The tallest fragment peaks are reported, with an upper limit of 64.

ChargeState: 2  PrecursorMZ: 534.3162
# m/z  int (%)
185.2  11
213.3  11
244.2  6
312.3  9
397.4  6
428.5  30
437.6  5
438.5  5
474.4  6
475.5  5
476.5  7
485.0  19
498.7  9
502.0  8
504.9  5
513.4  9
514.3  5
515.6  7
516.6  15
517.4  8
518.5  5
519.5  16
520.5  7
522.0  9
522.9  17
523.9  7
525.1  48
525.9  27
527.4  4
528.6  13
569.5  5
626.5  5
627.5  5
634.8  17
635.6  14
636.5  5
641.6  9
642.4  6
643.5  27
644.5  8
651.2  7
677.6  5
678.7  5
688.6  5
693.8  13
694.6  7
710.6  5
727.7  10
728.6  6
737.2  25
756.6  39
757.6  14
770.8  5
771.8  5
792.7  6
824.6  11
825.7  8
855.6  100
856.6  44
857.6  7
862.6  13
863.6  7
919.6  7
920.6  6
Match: VIVLDFHPK
Match confidence: high
Modifications: none
Molecular formula: C52H82N12O12
Matched intensity: 50%
Bond coverage: 6 of 8
Assigned peaks: y2 244.2, y4 528.6, y5 643.5, y6 756.6, y7 855.6, y7(2+) 428.5, y8(2+) 485.0, b2 213.3, b3 312.3, b7 824.6, y5-NH3 626.5, a2 185.2, a4 397.4, prec-H2O(2+) 525.1, y5 M+1 644.5, y6 M+1 757.6, y7 M+1 856.6

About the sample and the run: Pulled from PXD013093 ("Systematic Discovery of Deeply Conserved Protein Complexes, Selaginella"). Species: Selaginella moellendorffii. Sample conditions: run type: fraction series; material: green tissue; extract: native protein extract, size exclusion chromatography; fraction: SEC fraction 26. Proteins were subjected to digestion with trypsin. Acquired on Orbitrap Fusion Lumos. Fragment tolerance: 0.5 m/z.